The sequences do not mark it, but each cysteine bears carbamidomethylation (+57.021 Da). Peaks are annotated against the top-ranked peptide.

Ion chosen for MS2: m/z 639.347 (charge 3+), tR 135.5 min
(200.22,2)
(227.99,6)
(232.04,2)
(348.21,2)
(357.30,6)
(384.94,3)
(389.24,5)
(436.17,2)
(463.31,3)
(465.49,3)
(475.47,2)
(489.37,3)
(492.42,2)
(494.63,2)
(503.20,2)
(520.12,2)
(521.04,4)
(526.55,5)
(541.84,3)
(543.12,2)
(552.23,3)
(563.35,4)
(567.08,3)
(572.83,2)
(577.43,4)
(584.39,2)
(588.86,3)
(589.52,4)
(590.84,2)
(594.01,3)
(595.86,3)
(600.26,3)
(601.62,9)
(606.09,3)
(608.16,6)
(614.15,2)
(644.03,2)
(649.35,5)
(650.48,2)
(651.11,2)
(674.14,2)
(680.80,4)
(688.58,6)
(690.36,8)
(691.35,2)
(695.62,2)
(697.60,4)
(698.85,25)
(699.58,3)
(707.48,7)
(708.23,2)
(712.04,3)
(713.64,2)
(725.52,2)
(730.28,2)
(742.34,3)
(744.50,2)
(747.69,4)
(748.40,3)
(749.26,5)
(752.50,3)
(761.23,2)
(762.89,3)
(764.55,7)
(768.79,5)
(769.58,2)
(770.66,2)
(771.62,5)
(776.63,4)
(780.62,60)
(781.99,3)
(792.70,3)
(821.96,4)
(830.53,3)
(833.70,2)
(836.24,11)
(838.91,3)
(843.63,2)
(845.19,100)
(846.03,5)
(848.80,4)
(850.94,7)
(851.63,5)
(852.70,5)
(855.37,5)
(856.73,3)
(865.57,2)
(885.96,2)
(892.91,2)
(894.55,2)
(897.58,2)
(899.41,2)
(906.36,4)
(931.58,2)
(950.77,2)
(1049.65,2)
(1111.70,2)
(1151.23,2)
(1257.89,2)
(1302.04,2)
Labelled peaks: b3 357.30, y8^2+ 463.31, y4 489.37, y10^2+ 563.35, y16^3+ 601.62, y12^2+ 649.35, b6 690.36, b6 M+1 691.35, y13^2+ 698.85, y14^2+ 780.62, y15-H2O^2+ 836.24, y15^2+ 845.19
Ranking:
- NLEYVATSIHEAVTKIQ (near certain)
Modified residues: none
Molecular formula: C85H138N22O28
Calculated mass: 1915.0051 Da
Share of listed intensity explained: 47%
Cleavages seen: 9 of 16
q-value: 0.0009
Species: Bos taurus
Observed mass: 1915.019 Da

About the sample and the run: The sample originates from Bos taurus. Experimental condition: material: brain cortex; health: healthy; treatment: aged (16-24 years). Peptides were generated by digestion with trypsin. Data were collected with CID fragmentation on LTQ Orbitrap. The fragment scans are low resolution (about ±0.5 m/z).